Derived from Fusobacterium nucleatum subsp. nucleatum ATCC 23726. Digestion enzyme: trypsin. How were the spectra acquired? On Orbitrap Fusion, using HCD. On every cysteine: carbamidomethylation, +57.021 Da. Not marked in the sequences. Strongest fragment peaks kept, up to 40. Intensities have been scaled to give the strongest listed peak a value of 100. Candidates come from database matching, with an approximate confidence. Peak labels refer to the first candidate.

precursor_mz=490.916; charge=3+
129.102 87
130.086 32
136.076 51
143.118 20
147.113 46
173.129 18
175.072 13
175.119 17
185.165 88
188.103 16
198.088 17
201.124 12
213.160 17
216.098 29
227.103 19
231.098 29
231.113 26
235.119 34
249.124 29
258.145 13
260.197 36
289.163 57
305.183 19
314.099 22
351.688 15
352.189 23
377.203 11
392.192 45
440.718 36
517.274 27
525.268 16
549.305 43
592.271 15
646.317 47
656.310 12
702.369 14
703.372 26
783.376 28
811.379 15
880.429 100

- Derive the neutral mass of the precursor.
  Computed: 1469.726 Da. Method: (m/z − 1.00728) × 3.

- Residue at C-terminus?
  Arginine [R].

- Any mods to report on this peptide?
  No reportable modification.

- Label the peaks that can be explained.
  175.12 y1 +R
289.16 y3 +GG
517.27 y5 +LD
646.32 y6 +E
783.38 y7 +H
392.19 y7^2
880.43 y8 +P
440.72 y8^2
213.16 b2 +LV
185.17 a2
188.10 int NT-28
198.09 int NT-18
216.10 int NT
235.12 int PH
592.27 int PHELD
136.08 immonium Y

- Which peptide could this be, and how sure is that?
  LVNTYPHELDGGR
Certainty: firm